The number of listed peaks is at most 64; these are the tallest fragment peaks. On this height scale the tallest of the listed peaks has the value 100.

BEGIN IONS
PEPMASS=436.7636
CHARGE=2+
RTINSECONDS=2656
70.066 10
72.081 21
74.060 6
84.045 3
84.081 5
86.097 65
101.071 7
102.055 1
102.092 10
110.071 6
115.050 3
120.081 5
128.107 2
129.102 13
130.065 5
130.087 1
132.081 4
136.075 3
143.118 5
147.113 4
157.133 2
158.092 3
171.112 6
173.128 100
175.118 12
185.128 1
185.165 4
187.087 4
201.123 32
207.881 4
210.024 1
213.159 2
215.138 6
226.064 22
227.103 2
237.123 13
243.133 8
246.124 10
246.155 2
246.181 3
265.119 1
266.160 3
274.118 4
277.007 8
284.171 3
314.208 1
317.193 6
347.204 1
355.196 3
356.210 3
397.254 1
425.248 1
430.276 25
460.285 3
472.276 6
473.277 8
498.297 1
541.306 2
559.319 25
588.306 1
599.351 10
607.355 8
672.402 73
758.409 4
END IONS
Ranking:
* TVLELAAR (confidence 99%)
PTMs: none
Formula: C38H69N11O12
Theoretical neutral mass: 871.5127 Da
Precursor error: -0.1 ppm
Explained intensity: 65%
Bond coverage: 6 of 7
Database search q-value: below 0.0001
Species: Amycolatopsis mediterranei
Measured neutral mass: 871.513 Da
Matched peaks: 72.08 imm V; 74.06 a1; 84.05 imm E-H2O; 86.10 imm L/I; 102.06 imm E; 157.13 int LA-CO; 158.09 y1-NH3; 173.13 a2; 175.12 y1; 185.13 int LA; 185.17 int VL-CO; 201.12 b2; 213.16 int VL; 215.14 int LE-CO; 243.13 int LE; 246.16 y2; 314.21 b3; 317.19 y3; 430.28 y4; 541.31 y5-H2O; 559.32 y5; 672.40 y6

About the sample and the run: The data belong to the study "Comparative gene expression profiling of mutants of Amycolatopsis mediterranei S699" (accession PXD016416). The sample originates from Amycolatopsis mediterranei S699. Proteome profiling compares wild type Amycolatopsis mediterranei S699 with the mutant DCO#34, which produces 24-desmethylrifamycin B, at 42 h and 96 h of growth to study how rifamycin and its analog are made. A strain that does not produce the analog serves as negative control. Experimental condition: material: cells. The protease here was trypsin. The measurements were made on Q Exactive.